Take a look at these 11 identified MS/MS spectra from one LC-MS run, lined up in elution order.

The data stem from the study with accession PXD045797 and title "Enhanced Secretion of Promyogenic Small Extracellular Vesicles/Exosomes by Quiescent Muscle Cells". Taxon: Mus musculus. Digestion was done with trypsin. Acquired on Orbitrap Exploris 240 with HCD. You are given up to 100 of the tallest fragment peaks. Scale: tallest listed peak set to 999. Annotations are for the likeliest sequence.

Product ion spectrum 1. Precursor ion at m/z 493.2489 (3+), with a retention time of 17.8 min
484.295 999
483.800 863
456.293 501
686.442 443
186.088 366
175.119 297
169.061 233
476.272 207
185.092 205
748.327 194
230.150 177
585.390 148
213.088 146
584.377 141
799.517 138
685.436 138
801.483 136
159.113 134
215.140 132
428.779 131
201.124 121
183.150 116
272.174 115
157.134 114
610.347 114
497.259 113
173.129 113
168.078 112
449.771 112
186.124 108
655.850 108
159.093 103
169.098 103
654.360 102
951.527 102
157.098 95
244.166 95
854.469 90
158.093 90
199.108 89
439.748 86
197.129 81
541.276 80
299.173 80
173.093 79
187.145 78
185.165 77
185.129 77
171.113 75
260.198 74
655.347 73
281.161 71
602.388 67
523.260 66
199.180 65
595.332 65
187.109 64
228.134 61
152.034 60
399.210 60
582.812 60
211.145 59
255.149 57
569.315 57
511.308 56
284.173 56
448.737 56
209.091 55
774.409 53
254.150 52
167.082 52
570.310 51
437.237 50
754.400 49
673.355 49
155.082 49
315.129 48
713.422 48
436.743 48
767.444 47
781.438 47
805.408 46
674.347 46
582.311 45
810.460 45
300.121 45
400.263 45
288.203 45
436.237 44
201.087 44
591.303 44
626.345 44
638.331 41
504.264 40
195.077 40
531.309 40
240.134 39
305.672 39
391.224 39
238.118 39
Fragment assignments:
284.173 → y2 +HK
541.276 → y4 +EQ
654.360 → y5 +L
767.444 → y6 +L
854.469 → y7 +S
951.527 → y8 +P
476.272 → y8++
582.311 → y10++ +PD
186.088 → b2 +GQ
315.129 → b3 +E
523.260 → y4-H2O
168.078 → b2-H2O
169.061 → b2-NH3
158.093 → a2
582.812 → y10++ 13C
Assignment: GQEPDPSLLEQHK, probability 90%
Mods: none | Molecular formula: C63H100N18O23 | Error: +2.7 ppm | From protein: Pre-B-cell leukemia transcription factor-interacting protein 1 (Pbxip1, Q3TVI8)

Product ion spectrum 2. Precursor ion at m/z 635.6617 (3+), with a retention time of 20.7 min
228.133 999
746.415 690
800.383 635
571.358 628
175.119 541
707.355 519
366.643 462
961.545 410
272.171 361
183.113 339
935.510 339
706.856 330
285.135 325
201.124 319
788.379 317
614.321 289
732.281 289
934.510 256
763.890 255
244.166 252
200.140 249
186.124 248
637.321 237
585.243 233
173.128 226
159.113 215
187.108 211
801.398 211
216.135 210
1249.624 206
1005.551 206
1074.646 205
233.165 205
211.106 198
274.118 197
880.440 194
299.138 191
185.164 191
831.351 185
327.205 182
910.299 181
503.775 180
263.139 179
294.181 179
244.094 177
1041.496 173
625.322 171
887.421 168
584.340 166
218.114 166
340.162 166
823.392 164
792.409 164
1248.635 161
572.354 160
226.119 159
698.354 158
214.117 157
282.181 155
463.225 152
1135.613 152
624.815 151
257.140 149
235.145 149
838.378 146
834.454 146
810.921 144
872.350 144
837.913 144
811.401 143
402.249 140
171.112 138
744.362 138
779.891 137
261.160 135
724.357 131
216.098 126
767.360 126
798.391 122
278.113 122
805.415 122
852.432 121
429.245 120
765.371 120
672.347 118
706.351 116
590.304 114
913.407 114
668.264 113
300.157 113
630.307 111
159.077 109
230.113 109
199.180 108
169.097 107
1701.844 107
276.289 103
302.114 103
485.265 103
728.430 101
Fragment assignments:
294.181 → y2 +FK
261.160 → y4++ +NL
746.415 → y6 +PQ
961.545 → y8 +SK
1074.646 → y9 +I
810.921 → y14++
285.135 → b2 +HF
585.243 → b5 +GEN
732.281 → b6 +M(ox)
366.643 → b6++
831.351 → b7 +V
429.245 → y7-NH3++
257.140 → a2
Assignment: HFGENM(ox)VISKPQNLFK, probability 99%
Mods: oxidation on M6 | Molecular formula: C86H133N23O24S | Error: +1.0 ppm | From protein: Myb-binding protein 1A (Mybbp1a, Q7TPV4)
Probable second peptide in the scan: INVYYNEATGNKYVPR (3+, m/z 634.32): y1 175.119, b2 228.133, y2 272.171, b3 327.205, y8 934.510, y9 1005.551, y11 1248.635

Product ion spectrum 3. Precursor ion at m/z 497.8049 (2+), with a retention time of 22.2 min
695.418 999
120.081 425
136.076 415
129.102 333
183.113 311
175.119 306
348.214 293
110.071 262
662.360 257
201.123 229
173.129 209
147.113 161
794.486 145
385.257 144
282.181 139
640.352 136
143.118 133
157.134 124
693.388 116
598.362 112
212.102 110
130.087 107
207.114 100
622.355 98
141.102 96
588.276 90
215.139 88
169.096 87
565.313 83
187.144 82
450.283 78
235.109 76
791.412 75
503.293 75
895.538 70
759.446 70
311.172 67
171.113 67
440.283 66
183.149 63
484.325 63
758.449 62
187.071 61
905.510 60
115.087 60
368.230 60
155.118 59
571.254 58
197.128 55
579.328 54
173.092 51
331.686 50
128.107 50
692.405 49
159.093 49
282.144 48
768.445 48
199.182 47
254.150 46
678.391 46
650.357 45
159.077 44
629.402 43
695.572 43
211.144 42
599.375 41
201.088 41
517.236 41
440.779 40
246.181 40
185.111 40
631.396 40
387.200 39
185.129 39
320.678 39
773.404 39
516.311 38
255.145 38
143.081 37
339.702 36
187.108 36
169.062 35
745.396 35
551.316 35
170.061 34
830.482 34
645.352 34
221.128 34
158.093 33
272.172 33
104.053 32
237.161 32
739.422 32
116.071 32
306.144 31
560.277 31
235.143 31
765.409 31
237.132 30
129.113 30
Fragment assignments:
175.119 → y1 +R
385.257 → y3 +PI
484.325 → y4 +V
598.362 → y5 +N
695.418 → y6 +P
348.214 → y6++
794.486 → y7 +V
895.538 → y8 +T
201.123 → b2 +VT
158.093 → y1-NH3
368.230 → y3-NH3
678.391 → y6-NH3
339.702 → y6-NH3++
183.113 → b2-H2O
282.181 → b3-H2O
173.129 → a2
311.172 → internal-VPN
129.113 → imm R
Assignment: VTVPNVPIR, probability 99%
Mods: none | Molecular formula: C45H79N13O12 | Error: -1.9 ppm

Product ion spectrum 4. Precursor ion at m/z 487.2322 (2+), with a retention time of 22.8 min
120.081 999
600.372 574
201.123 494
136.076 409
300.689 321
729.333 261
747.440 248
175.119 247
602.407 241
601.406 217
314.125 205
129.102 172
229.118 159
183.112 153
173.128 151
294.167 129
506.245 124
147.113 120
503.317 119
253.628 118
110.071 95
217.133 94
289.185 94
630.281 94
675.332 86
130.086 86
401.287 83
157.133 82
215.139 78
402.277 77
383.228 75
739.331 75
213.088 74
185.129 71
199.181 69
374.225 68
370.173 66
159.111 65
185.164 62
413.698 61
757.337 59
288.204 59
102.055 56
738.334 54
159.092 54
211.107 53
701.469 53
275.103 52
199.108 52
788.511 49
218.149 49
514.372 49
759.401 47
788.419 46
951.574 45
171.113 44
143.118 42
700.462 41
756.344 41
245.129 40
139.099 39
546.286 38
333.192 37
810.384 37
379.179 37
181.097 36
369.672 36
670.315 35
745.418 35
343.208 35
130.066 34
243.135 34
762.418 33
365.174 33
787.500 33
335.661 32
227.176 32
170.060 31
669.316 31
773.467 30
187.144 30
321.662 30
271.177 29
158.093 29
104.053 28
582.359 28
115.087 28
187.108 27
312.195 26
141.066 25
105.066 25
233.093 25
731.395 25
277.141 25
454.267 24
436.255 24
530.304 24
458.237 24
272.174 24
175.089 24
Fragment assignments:
175.119 → y1 +R
272.174 → y2 +P
343.208 → y3 +A
458.237 → y4 +D
201.123 → b2 +SL
158.093 → y1-NH3
183.112 → b2-H2O
173.128 → a2
102.055 → imm E
Assignment: SLDEADAPR, probability 90%
Mods: none | Molecular formula: C39H64N12O17 | Error: -1.4 ppm | From protein: Protocadherin alpha 12 (Pcdha12, Q91Y18)
Probable second peptide in the scan: RHPDYSVSLLLR (3+, m/z 485.94): y2 288.204, b2 294.167, y3 401.287, b4 506.245, y4 514.372, y5 601.406, b6 756.344, y7 787.500

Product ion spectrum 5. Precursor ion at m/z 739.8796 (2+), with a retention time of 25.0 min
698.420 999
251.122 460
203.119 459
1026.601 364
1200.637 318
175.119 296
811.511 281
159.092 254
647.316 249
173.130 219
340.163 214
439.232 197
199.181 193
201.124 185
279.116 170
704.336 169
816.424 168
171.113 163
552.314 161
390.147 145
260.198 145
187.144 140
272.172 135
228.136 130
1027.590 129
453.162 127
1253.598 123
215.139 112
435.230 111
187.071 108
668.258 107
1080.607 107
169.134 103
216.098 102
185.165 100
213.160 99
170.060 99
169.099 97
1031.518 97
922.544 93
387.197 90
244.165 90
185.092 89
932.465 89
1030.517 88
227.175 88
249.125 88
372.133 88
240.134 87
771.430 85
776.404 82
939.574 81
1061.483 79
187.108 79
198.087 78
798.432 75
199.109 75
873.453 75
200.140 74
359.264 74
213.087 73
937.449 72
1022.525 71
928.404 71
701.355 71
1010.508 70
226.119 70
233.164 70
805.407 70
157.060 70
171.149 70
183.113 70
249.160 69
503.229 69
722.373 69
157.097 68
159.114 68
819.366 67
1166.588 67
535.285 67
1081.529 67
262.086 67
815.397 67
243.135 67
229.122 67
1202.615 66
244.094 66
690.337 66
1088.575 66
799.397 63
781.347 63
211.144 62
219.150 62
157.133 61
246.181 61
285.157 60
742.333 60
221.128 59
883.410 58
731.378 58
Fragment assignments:
260.198 → y2 +LK
359.264 → y3 +V
698.420 → y6 +PNQ
811.511 → y7 +L
939.574 → y8 +Q
1026.601 → y9 +S
1200.637 → y10 +C(pam)
279.116 → b2 +FM
453.162 → b3 +C(pam)
668.258 → b5 +SQ
781.347 → b6 +L
922.544 → y8-NH3
251.122 → a2
731.378 → p-NH3++
340.163 → internal-PNQ
372.133 → internal-C(pam)SQ-H2O
390.147 → internal-C(pam)SQ
439.232 → internal-PNQV
503.229 → internal-C(pam)SQL
552.314 → internal-PNQVL
Assignment: FMC(pam)SQLPNQVLK, probability 99%
Mods: propionamide on C3 | Molecular formula: C65H107N17O18S2 | Error: +1.7 ppm | From protein: EH domain-containing protein 4 (Ehd4, Q9EQP2)

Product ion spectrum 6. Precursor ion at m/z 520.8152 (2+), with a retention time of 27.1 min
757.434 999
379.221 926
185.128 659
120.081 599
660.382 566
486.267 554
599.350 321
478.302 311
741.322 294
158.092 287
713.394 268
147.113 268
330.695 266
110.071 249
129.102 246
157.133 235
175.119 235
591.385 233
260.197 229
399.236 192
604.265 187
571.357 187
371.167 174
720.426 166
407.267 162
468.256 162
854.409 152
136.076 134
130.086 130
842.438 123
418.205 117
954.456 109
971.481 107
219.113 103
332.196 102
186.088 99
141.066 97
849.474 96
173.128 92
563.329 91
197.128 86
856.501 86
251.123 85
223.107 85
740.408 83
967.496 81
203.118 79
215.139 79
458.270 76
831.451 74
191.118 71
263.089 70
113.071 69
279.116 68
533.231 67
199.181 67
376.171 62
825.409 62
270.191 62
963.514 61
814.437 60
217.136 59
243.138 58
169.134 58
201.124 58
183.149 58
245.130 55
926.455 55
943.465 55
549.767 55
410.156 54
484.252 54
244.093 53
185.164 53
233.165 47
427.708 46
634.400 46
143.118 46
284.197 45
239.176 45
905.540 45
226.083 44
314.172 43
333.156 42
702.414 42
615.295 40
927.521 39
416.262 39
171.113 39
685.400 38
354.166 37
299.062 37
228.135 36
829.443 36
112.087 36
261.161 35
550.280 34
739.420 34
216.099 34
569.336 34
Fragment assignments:
175.119 → y1 +R
416.262 → y3 +IQ
563.329 → y4 +F
660.382 → y5 +P
330.695 → y5++
757.434 → y6 +P
379.221 → y6++
856.501 → y7 +V
185.128 → b2 +LA
284.197 → b3 +V
478.302 → b5 +PP
158.092 → y1-NH3
399.236 → y3-NH3
740.408 → y6-NH3
157.133 → a2
143.118 → internal-AV-CO
169.134 → internal-VP-CO
171.113 → internal-AV
197.128 → internal-VP
233.165 → internal-FI-CO
245.130 → internal-PF
261.161 → internal-FI
112.087 → imm R-NH3
120.081 → imm F
Assignment: LAVPPFIQR, probability 99%
Mods: none | Molecular formula: C50H81N13O11 | Error: -1.9 ppm | From protein: Protein TMEPAI (Pmepa1, Q9D7R2)
Probable second peptide in the scan: RIESLNEEIAFLK (3+, m/z 521.29): y1 147.113, y2 260.197, b2 270.191, y3 407.267, b4 486.267, y5 591.385, b5 599.350, b6 713.394, y6 720.426, b7 842.438, y7 849.474, y8 963.514, b8 971.481

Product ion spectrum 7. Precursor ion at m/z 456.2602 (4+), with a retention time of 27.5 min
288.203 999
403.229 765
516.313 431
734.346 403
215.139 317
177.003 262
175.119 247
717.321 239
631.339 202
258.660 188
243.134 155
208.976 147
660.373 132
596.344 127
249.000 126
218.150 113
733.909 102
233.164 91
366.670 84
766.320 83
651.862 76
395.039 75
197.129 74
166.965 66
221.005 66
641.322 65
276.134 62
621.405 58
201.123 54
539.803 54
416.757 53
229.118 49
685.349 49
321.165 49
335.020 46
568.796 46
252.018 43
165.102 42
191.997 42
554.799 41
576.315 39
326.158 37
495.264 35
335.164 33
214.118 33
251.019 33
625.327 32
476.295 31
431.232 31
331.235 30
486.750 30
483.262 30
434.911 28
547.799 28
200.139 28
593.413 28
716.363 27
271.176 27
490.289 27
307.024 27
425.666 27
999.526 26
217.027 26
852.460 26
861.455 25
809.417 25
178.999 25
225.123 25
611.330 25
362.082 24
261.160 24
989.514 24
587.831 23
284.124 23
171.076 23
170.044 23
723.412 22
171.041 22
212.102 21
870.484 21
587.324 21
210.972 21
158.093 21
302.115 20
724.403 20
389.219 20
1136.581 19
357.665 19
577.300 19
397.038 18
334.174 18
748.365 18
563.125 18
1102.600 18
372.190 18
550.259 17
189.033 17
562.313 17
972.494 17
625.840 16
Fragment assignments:
218.150 → y2 +AK
331.235 → y3 +I
809.417 → y7
483.262 → y8++ +R
539.803 → y9++ +L
596.344 → y10++ +I
660.373 → y11++ +Q
733.909 → y12++ +F
243.134 → b2 +IE
631.339 → b5 +LFQ
200.139 → y2-H2O
201.123 → y2-NH3
587.831 → y10-NH3++
651.862 → y11-NH3++
225.123 → b2-H2O
215.139 → a2
Assignment: IELFQILRPDEHIAK, probability 99%
Mods: none | Molecular formula: C84H136N22O23 | Error: -1.7 ppm | From protein: Transforming growth factor beta-3 proprotein (Tgfb3, P17125)

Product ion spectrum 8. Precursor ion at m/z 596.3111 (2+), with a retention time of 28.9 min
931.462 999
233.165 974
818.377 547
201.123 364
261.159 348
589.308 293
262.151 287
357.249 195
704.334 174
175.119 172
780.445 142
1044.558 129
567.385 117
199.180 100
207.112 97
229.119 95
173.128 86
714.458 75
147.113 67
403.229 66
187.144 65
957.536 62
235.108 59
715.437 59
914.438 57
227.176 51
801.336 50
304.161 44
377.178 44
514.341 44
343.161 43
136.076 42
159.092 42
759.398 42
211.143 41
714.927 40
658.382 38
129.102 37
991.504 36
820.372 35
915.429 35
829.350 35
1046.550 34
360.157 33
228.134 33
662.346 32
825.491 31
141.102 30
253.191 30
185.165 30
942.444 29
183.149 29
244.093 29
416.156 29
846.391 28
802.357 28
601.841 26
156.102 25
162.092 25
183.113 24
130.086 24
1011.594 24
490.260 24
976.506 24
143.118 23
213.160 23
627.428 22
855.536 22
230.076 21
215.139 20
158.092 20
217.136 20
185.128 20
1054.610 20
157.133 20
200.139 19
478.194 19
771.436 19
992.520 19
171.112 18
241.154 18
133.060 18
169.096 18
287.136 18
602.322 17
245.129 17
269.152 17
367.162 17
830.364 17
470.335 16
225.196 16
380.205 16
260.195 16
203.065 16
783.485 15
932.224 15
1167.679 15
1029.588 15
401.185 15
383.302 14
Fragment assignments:
175.119 → y1 +R
304.161 → y2 +E
403.229 → y3 +V
589.308 → y4 +W
704.334 → y5 +D
818.377 → y6 +N
931.462 → y7 +I
261.159 → b2 +FI
158.092 → y1-NH3
287.136 → y2-NH3
914.438 → y7-NH3
233.165 → a2
199.180 → internal-II-CO
200.139 → internal-IN-CO
201.123 → internal-VE-CO
227.176 → internal-II
228.134 → internal-IN
229.119 → internal-VE
230.076 → internal-ND
343.161 → internal-IND
416.156 → internal-NDW
159.092 → imm W
Assignment: FIINDWVER, probability 99%
Mods: none | Molecular formula: C56H82N14O15 | Error: -0.6 ppm | From protein: Plasminogen activator inhibitor 1 (Serpine1, P22777)

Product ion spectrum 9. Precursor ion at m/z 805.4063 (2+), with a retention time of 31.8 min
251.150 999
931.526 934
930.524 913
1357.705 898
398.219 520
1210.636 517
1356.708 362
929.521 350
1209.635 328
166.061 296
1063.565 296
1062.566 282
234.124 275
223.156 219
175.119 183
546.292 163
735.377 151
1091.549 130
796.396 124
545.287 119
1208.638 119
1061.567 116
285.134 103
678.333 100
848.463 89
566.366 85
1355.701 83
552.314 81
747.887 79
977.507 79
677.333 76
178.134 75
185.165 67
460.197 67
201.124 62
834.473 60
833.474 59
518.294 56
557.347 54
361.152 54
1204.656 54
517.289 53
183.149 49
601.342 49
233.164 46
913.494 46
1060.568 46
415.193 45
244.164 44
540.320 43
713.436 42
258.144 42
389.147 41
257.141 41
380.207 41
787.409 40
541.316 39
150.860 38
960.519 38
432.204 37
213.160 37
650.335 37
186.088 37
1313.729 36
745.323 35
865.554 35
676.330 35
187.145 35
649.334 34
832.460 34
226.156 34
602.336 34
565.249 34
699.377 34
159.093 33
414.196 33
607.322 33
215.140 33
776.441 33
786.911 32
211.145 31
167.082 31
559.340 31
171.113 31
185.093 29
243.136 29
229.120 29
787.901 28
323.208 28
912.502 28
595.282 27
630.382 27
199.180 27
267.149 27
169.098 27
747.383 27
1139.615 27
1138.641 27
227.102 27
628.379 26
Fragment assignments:
175.119 → y1 +R
607.322 → y5
735.377 → y7 +GA
848.463 → y8 +L
977.507 → y9 +E
1091.549 → y10 +N
186.088 → b2 +QG
389.147 → b4-NH3
745.323 → b7-NH3
796.396 → p-H2O++
Assignment: QGGYLNELGAFGLDR, probability 90%
Mods: none | Molecular formula: C71H108N20O23 | Error: +5.2 ppm | From protein: Multiple epidermal growth factor-like domains protein 10 (Megf10, Q6DIB5)

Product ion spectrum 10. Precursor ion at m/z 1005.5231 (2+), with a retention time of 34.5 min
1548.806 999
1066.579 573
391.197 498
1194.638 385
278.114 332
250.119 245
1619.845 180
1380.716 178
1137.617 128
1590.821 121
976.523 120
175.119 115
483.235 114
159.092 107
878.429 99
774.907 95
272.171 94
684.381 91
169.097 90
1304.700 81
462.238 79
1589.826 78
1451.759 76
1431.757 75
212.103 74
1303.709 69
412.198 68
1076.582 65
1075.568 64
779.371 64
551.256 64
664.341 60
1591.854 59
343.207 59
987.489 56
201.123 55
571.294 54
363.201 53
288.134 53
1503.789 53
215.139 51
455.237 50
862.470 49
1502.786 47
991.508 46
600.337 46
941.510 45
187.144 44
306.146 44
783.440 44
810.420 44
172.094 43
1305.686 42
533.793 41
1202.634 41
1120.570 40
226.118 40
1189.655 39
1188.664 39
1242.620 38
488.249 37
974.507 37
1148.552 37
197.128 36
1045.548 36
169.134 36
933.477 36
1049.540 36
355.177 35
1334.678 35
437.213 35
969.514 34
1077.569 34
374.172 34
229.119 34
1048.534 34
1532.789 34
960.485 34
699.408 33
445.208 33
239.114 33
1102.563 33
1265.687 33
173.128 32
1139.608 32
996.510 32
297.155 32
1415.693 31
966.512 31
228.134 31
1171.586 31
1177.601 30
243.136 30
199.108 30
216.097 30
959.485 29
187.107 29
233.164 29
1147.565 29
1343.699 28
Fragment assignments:
175.119 → y1 +R
343.207 → y3 +PA
571.294 → y5 +NN
684.381 → y6 +I
783.440 → y7 +V
1066.579 → y9 +PW
533.793 → y9++
1137.617 → y10 +A
1194.638 → y11 +G
1380.716 → y12 +W
1451.759 → y13 +A
1548.806 → y14 +P
774.907 → y14++
1619.845 → y15 +A
810.420 → y15++
278.114 → b2 +NY
391.197 → b3 +L
462.238 → b4 +A
1177.601 → y11-NH3
374.172 → b3-NH3
445.208 → b4-NH3
250.119 → a2
363.201 → a3
996.510 → p-H2O++
169.097 → internal-AP
212.103 → internal-NP
226.118 → internal-GAP
228.134 → internal-IN
355.177 → internal-PAW
412.198 → internal-PAWG
483.235 → internal-PAWGA
159.092 → imm W
Assignment: NYLAPAWGAPWVINNPAR, probability 99%
Mods: none | Molecular formula: C95H136N26O23 | Error: +2.2 ppm | From protein: BTB/POZ domain-containing protein 17 (Btbd17, Q9DB72)

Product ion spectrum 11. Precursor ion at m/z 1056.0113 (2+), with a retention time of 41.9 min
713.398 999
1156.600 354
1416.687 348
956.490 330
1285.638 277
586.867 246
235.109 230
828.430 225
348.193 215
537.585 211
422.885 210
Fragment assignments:
713.398 → y6
828.430 → y7 +D
956.490 → y8 +Q
1156.600 → y10 +SL
1285.638 → y11 +E
1416.687 → y12 +M
235.109 → b2 +SF
348.193 → b3 +I
Assignment: SFIAEFMESLQDPDLNVR, probability 90%
Mods: none | Molecular formula: C93H143N23O31S | Error: +1.9 ppm | From protein: Cullin-associated NEDD8-dissociated protein 2 (Cand2, Q6ZQ73)